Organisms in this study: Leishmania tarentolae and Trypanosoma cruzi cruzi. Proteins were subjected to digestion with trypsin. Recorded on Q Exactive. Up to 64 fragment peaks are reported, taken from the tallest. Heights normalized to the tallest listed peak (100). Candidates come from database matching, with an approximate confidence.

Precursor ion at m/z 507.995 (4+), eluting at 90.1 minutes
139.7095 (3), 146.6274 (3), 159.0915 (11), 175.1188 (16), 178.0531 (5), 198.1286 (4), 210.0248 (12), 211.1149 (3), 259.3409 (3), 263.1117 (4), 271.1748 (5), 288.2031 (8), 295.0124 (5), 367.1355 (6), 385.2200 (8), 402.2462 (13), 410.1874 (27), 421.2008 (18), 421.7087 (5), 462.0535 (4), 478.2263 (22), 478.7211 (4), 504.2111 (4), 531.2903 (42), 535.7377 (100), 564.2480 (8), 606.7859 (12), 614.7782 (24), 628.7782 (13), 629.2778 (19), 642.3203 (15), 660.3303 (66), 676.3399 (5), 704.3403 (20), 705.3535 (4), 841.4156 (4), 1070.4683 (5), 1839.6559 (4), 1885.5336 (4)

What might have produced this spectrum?
#1 MRSETVHNDWIEENLR (99%)

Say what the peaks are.
immonium W (159.0915), y1 (175.1188), y2-17 (271.1748), y2 (288.2031), int(HND) (367.1355), y3-17 (385.2200), y3 (402.2462), b7(2+) (421.2008), b8(2+) (478.2263), y4 (531.2903), b9(2+) (535.7377), b10(2+) (628.7782), b10(2+) 13C (629.2778), y5-18 (642.3203), y5 (660.3303), a6 (676.3399), b6 (704.3403), b9 (1070.4683)

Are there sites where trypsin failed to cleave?
n = 1; after R2.

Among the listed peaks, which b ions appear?
b6, b7, b8, b9 and b10.